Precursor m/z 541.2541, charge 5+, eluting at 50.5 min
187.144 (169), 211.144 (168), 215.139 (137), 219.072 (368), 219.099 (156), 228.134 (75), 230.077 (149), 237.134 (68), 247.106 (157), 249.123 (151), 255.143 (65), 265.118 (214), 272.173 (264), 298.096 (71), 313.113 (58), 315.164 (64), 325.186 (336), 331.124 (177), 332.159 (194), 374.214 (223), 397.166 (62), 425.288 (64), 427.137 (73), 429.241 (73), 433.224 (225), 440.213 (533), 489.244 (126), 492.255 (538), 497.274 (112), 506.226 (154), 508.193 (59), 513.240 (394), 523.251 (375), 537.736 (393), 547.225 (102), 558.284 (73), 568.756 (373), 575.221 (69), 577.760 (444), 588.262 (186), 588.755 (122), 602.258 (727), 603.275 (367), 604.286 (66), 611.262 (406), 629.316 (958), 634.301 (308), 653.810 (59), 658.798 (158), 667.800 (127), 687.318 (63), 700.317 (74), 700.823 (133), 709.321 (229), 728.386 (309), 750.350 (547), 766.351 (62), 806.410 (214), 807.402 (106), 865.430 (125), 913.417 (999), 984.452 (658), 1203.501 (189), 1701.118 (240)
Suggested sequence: EYYHLRDDELTIEC[Carbamidomethyl]HVHGYPR, 99%
PTMs: carbamidomethylation on C14; Theoretical neutral mass: 2701.2343 Da; Bonds covered: 10 of 20; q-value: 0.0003; Protein match: Stretchin-Mlck, isoform R (Strn-Mlck, A1ZA73); Residues: 562-582; Taxon: Drosophila melanogaster; Neutral mass: 2701.234 Da
What each peak is:
- 187.144: LT-CO internal
- 215.139: LT internal
- 237.134: HV internal
- 255.143: y2-NH3
- 265.118: a2
- 272.173: y2
- 298.096: C[Carbamidomethyl]H internal
- 315.164: y5²⁺
- 397.166: C[Carbamidomethyl]HV internal
- 427.137: EC[Carbamidomethyl]H internal
- 433.224: y7²⁺
- 492.255: y4
- 513.240: y8²⁺
- 537.736: b8-H2O²⁺
- 568.756: y9-H2O²⁺
- 575.221: b4-H2O
- 577.760: y9²⁺
- 602.258: b9-H2O²⁺
- 611.262: b9²⁺
- 629.316: y5
- 634.301: y10²⁺
- 658.798: b10-H2O²⁺
- 667.800: b10²⁺
- 709.321: b11-H2O²⁺
- 728.386: y6
- 766.351: b12-NH3²⁺
- 865.430: y7
- 1203.501: b9-H2O

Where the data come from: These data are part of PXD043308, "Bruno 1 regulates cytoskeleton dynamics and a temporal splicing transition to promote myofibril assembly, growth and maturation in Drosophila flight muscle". Source organism: Drosophila melanogaster. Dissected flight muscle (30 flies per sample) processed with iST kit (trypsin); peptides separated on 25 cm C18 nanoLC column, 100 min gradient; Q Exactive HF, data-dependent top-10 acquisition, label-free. Recorded for this sample: material: flight muscle. The protein sample was treated with trypsin for digestion. The peptide ions were fragmented by HCD; the mass spectrometer was Q Exactive HF.